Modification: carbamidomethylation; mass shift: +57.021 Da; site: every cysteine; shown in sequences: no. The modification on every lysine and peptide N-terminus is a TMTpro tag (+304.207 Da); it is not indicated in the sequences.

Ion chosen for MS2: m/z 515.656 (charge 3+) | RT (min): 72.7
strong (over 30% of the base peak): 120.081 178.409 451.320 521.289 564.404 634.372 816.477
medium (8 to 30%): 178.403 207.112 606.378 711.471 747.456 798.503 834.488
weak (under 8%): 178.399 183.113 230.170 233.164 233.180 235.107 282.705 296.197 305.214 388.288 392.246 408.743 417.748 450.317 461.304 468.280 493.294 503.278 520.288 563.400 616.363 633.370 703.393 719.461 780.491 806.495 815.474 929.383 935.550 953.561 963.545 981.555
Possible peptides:
- SELLSFIK (99%)
Modifications: only the fixed ones
Calculated monoisotopic mass: 1543.9471 Da
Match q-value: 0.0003
Stretches of unproven order: none
Fragment assignments:
451.320: y1
634.372: b3
120.081: immonium F
564.404: y2
521.289: b2
816.477: b5-H2O
834.488: b5
747.456: b4
207.112: internal SF-CO
798.503: y4
711.471: y3
606.378: a3
963.545: b6-H2O
392.246: b1
305.214: whole tag
981.555: b6
493.294: a2
953.561: a6
616.363: b3-H2O
719.461: a4
503.278: b2-H2O
806.495: a5
282.705: y2^2+
235.107: internal SF
780.491: y4-H2O

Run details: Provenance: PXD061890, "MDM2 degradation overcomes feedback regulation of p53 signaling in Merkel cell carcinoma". Sample organism: Homo sapiens. Digestion: trypsin. Mass spectrometer: Orbitrap Fusion Lumos. Fragmentation method: HCD.